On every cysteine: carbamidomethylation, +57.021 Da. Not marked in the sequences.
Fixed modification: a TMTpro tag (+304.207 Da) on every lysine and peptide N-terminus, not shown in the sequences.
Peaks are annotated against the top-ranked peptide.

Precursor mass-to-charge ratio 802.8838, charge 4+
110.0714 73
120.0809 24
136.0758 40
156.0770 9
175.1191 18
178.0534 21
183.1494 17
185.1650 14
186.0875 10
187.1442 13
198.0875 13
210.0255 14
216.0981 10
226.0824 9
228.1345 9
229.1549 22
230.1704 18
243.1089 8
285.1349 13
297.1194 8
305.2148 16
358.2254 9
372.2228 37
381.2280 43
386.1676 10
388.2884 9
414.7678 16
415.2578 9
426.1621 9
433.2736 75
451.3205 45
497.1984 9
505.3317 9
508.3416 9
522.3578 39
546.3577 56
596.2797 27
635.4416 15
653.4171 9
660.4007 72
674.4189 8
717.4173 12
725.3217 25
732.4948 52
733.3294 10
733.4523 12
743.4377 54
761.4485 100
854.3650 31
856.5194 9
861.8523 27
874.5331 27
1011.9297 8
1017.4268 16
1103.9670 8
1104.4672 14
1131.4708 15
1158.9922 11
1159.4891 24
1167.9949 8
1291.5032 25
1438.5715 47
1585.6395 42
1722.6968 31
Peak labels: 596.2797 [y5], 725.3217 [y6], 854.3650 [y7], 1017.4268 [y8], 1131.4708 [y9], 1291.5032 [y10], 1438.5715 [y11], 1585.6395 [y12], 1722.6968 [y13], 861.8523 [y13++], 1103.9670 [y18++], 1167.9949 [y19++], 433.2736 [b1], 546.3577 [b2], 660.4007 [b3], 761.4485 [b4], 874.5331 [b5], 1158.9922 [y19-H2O++], 1159.4891 [y19-NH3++], 743.4377 [b4-H2O], 856.5194 [b5-H2O], 733.4523 [a4], 186.0875 [internal-NA], 198.0875 [internal-NT-H2O], 216.0981 [internal-NT], 228.1345 [internal-LN], 243.1089 [internal-QN], 285.1349 [internal-HF], 386.1676 [internal-NAEA], 110.0714 [immonium H], 120.0809 [immonium F], 136.0758 [immonium Y], 305.2148 [intact tag], 1104.4672 [y18++ M+1]
Best candidate: QLNTIQNAEAVHFFCNYEESRGNY
Certainty: 99%
Alternative assignments: none close
Modified residues: only the fixed ones | Formula: C134[13C]7H207N37[15N]2O45S | Mass error: +1.8 ppm | Backbone bonds with an ion: 15 of 23 | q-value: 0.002 | Taxon: Mus musculus | Order not fixed by the main ion series: N7-V11, S20-Y24

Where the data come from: Species in the dataset: Acyrthosiphon pisum and Mus musculus. Recorded for this sample: material: tissue membrane protein fraction (pooled TMT mix of six tissues); tmt channels: kidney, heart, brain, liver, brown adipose tissue, white adipose tissue (2 replicates each), tissue mixture; extract: SDC-ACE enriched de-palmitoylated peptides; method: TMTpro labelling, high pH RP fractionation, Orbitrap Exploris 480, HCD; fraction: high pH fraction 04. The proteins underwent trypsin digestion. The data were collected using HCD fragmentation.